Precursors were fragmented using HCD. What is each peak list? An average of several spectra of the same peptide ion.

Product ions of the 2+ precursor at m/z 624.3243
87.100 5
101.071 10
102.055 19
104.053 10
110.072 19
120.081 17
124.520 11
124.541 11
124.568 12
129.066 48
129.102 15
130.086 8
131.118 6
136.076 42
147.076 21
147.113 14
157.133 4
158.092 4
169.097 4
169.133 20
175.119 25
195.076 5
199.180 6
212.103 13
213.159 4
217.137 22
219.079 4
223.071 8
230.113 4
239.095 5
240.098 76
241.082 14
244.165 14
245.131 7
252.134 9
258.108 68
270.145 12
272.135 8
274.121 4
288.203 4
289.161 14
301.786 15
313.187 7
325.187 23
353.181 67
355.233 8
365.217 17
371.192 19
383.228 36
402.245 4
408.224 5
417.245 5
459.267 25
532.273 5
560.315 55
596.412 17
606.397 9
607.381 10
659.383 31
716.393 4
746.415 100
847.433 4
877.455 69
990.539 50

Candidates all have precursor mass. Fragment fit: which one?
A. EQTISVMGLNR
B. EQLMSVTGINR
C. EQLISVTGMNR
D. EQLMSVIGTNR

B, peptide EQLMSVTGINR. Matched ions (b and y): 6 for A, 11 for B, 6 for C and 9 for D.

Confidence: 0.99
Fragment assignments: y1 at 175.119 | y2 at 289.161 | y3 at 402.245 | y4 at 459.267 | y5 at 560.315 | y6 at 659.383 | y7 at 746.415 | y8 at 877.455 | y9 at 990.539 | b2 at 258.108 | b3 at 371.192 | y1-NH3 at 158.092 | y2-NH3 at 272.135 | b2-H2O at 240.098 | b2-NH3 at 241.082 | b3-H2O at 353.181 | a1 at 102.055 | a2 at 230.113 | internal LM-CO at 217.137 | internal MS at 219.079 | internal LM at 245.131 | imm(Q) at 101.071 | imm(M) at 104.053